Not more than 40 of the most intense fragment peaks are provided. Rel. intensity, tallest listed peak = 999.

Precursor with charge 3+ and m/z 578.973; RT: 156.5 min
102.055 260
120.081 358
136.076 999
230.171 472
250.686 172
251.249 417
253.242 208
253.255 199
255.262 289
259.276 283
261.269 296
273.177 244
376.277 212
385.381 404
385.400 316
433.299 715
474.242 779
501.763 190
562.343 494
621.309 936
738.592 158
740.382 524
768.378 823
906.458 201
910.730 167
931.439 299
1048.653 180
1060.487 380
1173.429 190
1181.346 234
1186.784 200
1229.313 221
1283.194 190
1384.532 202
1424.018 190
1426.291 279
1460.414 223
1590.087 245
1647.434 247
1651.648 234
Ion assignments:
376.28,y1 +K[TMT6plex]
433.30,y2 +G
562.34,y3 +E
474.24,b2 +[TMT6plex]-ED
621.31,b3 +F
768.38,b4 +F
931.44,b5 +Y
1060.49,b6 +E
740.38,a4
102.06,immonium E
120.08,immonium F
136.08,immonium Y
230.17,tag ion
Leading candidate: [TMT6plex]-EDFFYEIEGK[TMT6plex] (0.99)
Elemental formula: C76[13C]8H121N13[15N]2O24; Explained intensity: 53%; Bond coverage: 8 of 9; Protein match: Translationally-controlled tumor protein homolog (TCTP, G9G141); Protein positions: 25-34; Taxon: Mytilus galloprovincialis; Observed mass: 1733.897 Da

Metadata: The sample derives from Mytilus galloprovincialis. Sample details: material: oocytes; multiplexed conditions: seawater control, DMSO 1.5 M, ethylene glycol 1.5 M, each cryoprotectant with flash freezing or monitored slow freezing; fraction: 3. Proteins were cut into peptides with trypsin. Mass spectrometer used: LTQ Orbitrap Elite.